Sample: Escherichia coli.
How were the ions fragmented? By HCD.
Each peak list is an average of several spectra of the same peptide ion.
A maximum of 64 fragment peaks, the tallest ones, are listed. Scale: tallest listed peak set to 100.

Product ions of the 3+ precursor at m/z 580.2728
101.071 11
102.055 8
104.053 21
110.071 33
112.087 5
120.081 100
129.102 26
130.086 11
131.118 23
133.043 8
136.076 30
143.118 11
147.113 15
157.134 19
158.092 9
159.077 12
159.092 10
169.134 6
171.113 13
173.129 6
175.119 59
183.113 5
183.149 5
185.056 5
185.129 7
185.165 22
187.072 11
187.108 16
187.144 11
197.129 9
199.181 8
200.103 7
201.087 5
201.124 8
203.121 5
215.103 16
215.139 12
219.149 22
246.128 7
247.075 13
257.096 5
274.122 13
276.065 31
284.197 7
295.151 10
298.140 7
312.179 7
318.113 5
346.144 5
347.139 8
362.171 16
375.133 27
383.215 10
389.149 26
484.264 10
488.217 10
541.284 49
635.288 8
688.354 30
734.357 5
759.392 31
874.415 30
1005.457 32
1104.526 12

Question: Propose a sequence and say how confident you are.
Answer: LC(cam)DVFVMDAFGTAHR 0.99

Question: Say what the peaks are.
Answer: 175.119: y1, 312.179: y2, 383.215: y3, 484.264: y4, 541.284: y5, 688.354: y6, 759.392: y7, 874.415: y8, 1005.457: y9, 1104.526: y10, 274.122: b2, 389.149: b3, 488.217: b4, 635.288: b5, 734.357: b6, 158.092: y1-NH3, 295.151: y2-NH3, 246.128: a2, 159.077: int(GT), 187.072: int(DA), 187.108: int(DV-CO), 215.103: int(DV), 247.075: int(MD), 276.065: int(C(cam)D), 318.113: int(MDA), 346.144: int(VMD), 362.171: int(DVF), 375.133: int(C(cam)DV), 104.053: imm M, 110.071: imm H, 112.087: imm R-NH3, 120.081: imm F, 133.043: imm C(cam)

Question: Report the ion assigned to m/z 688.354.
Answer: At m/z 688.354: y6, corresponding to the last 6 residues (FGTAHR), charge 1+.

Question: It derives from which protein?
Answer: Phosphoglycerate kinase (pgk, P0A799), residues 132 to 146.

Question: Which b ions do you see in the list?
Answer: b2, b3, b4, b5 and b6.

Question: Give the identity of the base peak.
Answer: At m/z 120.081: imm F, corresponding to the immonium ion of phenylalanine.